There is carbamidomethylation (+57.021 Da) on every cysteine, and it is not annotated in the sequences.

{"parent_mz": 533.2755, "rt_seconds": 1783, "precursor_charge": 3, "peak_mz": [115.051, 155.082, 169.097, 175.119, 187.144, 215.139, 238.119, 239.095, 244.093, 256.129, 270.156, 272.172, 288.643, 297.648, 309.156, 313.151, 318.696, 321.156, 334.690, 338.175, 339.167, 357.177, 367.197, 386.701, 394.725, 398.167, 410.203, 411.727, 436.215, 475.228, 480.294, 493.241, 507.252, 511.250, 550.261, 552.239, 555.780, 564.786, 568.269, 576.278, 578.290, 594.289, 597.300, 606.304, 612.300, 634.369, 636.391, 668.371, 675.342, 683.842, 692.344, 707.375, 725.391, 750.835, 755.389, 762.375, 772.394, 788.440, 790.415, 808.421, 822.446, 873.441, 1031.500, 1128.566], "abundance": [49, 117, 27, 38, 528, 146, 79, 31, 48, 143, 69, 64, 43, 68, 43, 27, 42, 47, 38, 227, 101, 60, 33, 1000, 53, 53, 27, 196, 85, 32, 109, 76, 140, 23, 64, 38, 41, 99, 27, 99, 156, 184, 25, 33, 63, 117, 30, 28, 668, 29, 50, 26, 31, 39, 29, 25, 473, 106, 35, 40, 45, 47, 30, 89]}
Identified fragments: 155.082 internal PG, 169.097 internal PA, 175.119 y1, 187.144 a2, 215.139 b2, 238.119 internal PGT-H2O, 256.129 internal PGT, 313.151 internal GTPG, 338.175 y7(2+), 357.177 internal TPGT, 367.197 internal TPPA, 386.701 y8(2+), 410.203 internal PGTPG, 436.215 y4, 507.252 y5, 511.250 internal PGTPGT, 555.780 y12-H2O(2+), 564.786 y12(2+), 578.290 y6, 606.304 y13-H2O(2+), 675.342 y7, 692.344 y15(2+), 707.375 b8-H2O, 772.394 y8, 808.421 b9-H2O, 873.441 y9, 1128.566 y12
ID: TLPGTPGTTPPAASSSR
Reliability: secure, 99%
PTMs: none; Chemical formula: C67H112N20O25; Theoretical neutral mass: 1596.8107 Da; Error: -3.8 ppm; Explained intensity: 67%; Bonds covered: 9 of 16; Organism: Homo sapiens; Precursor neutral mass: 1596.805 Da; Stretches of unproven order: T1-L2, P3-T5, P6-T8

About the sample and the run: The biological source of the sample is Homo sapiens. Digestion of the proteins employed trypsin. Ions fragmented via HCD.